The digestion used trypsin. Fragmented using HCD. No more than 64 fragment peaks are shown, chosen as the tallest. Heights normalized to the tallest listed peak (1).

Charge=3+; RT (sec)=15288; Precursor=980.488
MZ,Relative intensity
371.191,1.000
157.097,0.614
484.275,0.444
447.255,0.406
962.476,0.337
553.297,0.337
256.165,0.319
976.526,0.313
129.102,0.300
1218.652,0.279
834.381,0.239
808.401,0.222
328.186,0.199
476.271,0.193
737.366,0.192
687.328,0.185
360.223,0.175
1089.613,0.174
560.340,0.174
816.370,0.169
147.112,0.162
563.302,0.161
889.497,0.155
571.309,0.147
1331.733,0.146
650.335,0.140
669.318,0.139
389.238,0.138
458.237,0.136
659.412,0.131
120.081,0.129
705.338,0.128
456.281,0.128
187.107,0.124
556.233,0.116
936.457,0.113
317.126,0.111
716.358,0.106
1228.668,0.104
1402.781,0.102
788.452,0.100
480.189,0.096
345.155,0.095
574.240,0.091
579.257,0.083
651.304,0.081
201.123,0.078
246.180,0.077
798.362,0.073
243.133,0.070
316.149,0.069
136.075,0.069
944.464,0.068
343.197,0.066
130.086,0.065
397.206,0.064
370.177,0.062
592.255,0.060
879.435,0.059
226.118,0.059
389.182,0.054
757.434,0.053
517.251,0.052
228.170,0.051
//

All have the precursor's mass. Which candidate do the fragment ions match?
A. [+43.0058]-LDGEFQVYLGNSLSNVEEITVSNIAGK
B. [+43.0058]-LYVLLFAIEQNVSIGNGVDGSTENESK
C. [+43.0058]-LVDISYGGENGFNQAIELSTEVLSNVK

C

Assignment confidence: very strong
Labelled peaks:
147.11 y_1
246.18 y_2
360.22 y_3
447.26 y_4
560.34 y_5
659.41 y_6
788.45 y_7
889.50 y_8
976.53 y_9
1089.61 y_10
1218.65 y_11
1331.73 y_12
1402.78 y_13
157.10 b_1
256.17 b_2
371.19 b_3
484.28 b_4
571.31 b_5
130.09 y_1-NH3
553.30 b_5-H2O
716.36 b_6-H2O
129.10 a_1
228.17 a_2
343.20 a_3
456.28 a_4
201.12 IS internal
243.13 IE internal
316.15 DIS internal
328.19 VDI internal
120.08 Imm-F
136.08 Imm-Y